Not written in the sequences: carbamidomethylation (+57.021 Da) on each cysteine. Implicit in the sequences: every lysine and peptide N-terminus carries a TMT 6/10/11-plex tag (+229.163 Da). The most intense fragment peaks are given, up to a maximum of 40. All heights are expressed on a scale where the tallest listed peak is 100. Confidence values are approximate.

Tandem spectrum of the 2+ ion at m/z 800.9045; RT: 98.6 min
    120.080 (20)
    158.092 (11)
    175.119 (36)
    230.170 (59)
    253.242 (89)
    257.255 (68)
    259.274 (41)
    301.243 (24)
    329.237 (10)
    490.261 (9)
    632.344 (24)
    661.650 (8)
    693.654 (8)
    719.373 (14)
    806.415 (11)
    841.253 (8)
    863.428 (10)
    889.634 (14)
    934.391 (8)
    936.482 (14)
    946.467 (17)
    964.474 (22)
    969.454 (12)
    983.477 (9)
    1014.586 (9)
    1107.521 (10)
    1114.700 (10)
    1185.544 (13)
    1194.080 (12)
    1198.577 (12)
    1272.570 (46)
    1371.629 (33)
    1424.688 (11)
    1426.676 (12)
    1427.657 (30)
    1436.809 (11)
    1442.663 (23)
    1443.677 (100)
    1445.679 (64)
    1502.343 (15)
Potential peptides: {"VSSESSGTFSLDR": 0.99}
PTMs: only the fixed ones | Chemical formula: C64[13C]4H110N17[15N]O26 | Monoisotopic mass: 1599.7943 Da | Cleavages seen: 10 of 12 | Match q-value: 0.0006 | Species: Mytilus galloprovincialis
Ions assigned:
    120.080 (20) imm F
    158.092 (11) y1-NH3
    175.119 (36) y1
    230.170 (59) tag ion
    253.242 (89) none
    257.255 (68) none
    259.274 (41) none
    301.243 (24) a1
    329.237 (10) b1
    490.261 (9) y4
    632.344 (24) b4
    661.650 (8) none
    693.654 (8) none
    719.373 (14) b5
    806.415 (11) b6
    841.253 (8) none
    863.428 (10) b7
    889.634 (14) none
    934.391 (8) none
    936.482 (14) a8
    946.467 (17) b8-H2O
    964.474 (22) b8
    969.454 (12) y9
    983.477 (9) none
    1014.586 (9) none
    1107.521 (10) none
    1114.700 (10) none
    1185.544 (13) y11
    1194.080 (12) none
    1198.577 (12) b10
    1272.570 (46) y12
    1371.629 (33) none
    1424.688 (11) none
    1426.676 (12) b12
    1427.657 (30) none
    1436.809 (11) none
    1442.663 (23) none
    1443.677 (100) none
    1445.679 (64) none
    1502.343 (15) none

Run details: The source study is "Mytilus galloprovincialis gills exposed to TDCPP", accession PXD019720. Species: Mytilus galloprovincialis. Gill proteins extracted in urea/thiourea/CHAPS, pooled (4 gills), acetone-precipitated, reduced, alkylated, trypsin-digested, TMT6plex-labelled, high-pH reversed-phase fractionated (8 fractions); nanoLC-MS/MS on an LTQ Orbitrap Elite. Recorded for this sample: run type: fraction series; material: gills; mixed conditions: control, solvent control (acetone) and TDCPP 10 µg/L at 7 and 28 days; extract: high pH reversed-phase peptide fraction; fraction: fraction 3. The protease used was trypsin. Spectrometer: LTQ Orbitrap Elite.